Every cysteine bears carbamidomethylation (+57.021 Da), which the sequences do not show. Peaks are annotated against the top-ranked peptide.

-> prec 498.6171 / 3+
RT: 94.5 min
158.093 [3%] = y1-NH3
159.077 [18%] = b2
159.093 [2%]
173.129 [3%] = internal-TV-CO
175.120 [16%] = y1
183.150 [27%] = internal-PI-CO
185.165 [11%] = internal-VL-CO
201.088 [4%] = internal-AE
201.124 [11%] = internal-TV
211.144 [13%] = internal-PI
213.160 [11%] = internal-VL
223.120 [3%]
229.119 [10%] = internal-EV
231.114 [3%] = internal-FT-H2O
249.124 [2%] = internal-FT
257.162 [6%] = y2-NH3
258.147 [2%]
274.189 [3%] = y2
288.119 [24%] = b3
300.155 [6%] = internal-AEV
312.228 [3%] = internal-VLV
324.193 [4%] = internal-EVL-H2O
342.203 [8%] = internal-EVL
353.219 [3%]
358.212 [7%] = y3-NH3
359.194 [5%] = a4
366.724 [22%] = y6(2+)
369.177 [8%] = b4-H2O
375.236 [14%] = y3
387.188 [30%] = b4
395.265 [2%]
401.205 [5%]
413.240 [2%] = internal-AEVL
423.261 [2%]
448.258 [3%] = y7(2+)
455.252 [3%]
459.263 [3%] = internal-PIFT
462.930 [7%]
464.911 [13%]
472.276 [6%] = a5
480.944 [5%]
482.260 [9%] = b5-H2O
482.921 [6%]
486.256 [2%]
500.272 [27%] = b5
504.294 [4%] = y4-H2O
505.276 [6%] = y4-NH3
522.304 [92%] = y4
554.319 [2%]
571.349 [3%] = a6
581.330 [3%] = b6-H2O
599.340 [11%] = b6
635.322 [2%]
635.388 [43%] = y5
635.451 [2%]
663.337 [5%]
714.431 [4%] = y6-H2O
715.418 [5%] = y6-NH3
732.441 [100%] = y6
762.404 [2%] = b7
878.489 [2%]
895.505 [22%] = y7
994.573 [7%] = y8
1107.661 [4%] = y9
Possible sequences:
#1 SAEVLVYPIFTVR, probability 0.99
Mods: none
Formula: C71H112N16O19
Theoretical neutral mass: 1492.8290 Da
Explained intensity: 90%
Bonds covered: 11 of 12
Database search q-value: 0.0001
Species: Chlamydomonas reinhardtii
Order not shown by the fragments: S1-A2

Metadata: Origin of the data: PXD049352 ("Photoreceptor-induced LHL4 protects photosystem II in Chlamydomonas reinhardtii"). The biological material was derived from Chlamydomonas reinhardtii. For digestion, trypsin was used. Mass spectrometer used: Orbitrap Exploris 480.